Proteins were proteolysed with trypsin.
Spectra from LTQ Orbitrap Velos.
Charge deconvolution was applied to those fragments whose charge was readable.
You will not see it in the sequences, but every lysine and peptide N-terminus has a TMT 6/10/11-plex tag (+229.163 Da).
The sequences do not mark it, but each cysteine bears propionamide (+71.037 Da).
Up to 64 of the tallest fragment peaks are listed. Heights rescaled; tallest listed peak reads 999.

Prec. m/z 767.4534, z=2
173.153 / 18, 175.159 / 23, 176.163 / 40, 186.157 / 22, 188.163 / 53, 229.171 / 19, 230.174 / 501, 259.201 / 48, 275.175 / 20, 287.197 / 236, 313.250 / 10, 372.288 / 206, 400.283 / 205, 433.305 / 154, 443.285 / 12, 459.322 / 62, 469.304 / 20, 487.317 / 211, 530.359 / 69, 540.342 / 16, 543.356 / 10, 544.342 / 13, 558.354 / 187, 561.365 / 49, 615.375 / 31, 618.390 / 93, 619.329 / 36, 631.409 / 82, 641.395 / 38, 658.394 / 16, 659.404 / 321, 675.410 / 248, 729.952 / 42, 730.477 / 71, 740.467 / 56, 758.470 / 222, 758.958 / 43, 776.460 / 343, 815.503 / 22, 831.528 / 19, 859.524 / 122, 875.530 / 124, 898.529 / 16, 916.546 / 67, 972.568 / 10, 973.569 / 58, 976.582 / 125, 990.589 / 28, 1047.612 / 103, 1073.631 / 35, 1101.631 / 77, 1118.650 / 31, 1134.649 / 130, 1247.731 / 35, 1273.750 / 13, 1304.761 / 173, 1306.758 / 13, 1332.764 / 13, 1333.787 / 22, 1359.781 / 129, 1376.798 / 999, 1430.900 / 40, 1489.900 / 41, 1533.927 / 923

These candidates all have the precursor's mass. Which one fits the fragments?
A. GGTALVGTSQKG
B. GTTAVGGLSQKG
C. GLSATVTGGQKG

C (GLSATVTGGQKG). How many b and y ions match? 7 for A, 9 for B and 19 for C.

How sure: 99%
Annotation:
y2	433.305
y3	561.365
y4	618.390
y5	675.410
y6	776.460
y7	875.530
y8	976.582
y9	1047.612
y10	1134.649
y11	1247.731
b1	287.197
b2	400.283
b3	487.317
b4	558.354
b5	659.404
b6	758.470
b7	859.524
b8	916.546
b9	973.569
b10	1101.631
b11²⁺	729.952
y3-H2O	543.356
y3-NH3	544.342
b3-H2O	469.304
b4-H2O	540.342
b5-H2O	641.395
b6-H2O	740.467
b8-H2O	898.529
a1	259.201
a2	372.288
a3	459.322
a4	530.359
a5	631.409
a6	730.477
a7	831.528
a10	1073.631
prec-NH3²⁺	758.958
prec	1533.927
intact tag	230.174